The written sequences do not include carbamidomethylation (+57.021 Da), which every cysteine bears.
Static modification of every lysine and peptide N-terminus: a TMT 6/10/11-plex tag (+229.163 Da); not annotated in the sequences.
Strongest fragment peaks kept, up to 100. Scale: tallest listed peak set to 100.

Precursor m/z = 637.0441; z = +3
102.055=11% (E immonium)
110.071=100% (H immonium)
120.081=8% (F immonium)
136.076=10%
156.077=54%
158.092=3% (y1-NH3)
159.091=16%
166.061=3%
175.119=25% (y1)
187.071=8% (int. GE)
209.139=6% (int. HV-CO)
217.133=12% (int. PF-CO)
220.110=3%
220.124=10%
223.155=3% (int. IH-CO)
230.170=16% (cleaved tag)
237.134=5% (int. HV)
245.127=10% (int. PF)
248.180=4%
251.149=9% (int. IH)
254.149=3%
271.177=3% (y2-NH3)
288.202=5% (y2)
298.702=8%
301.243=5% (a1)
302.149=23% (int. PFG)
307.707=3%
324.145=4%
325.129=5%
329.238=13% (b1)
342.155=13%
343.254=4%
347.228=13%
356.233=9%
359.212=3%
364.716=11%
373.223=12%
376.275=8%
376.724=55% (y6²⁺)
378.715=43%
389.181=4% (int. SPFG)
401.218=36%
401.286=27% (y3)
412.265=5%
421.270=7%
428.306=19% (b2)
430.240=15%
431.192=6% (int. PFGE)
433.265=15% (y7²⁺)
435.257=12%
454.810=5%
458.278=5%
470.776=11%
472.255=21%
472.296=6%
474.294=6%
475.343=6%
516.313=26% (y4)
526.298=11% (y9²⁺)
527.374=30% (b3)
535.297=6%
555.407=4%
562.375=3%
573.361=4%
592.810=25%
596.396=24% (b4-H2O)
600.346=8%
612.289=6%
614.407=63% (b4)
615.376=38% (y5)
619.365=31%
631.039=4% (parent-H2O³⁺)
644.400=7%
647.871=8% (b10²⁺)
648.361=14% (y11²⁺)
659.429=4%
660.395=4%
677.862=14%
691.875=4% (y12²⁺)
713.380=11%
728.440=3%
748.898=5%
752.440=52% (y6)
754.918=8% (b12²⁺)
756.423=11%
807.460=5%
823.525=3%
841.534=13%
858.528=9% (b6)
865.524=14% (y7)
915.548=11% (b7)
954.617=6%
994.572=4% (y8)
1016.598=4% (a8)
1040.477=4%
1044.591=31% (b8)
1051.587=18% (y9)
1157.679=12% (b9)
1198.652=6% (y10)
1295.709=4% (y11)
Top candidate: VVVSPFGEIHVDILR
ID confidence: 0.99
Calculated mass: 1908.1036 Da
Precursor mass error: +3.6 ppm
Residues whose order the peaks leave open: none

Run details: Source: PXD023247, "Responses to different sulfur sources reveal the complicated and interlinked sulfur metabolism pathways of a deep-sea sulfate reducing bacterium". The analysed material came from Oceanidesulfovibrio marinus. The sample: run type: fraction series; strain: CS1; material: cells. Digestion was done with trypsin. Which instrument and fragmentation? Q Exactive Plus and HCD.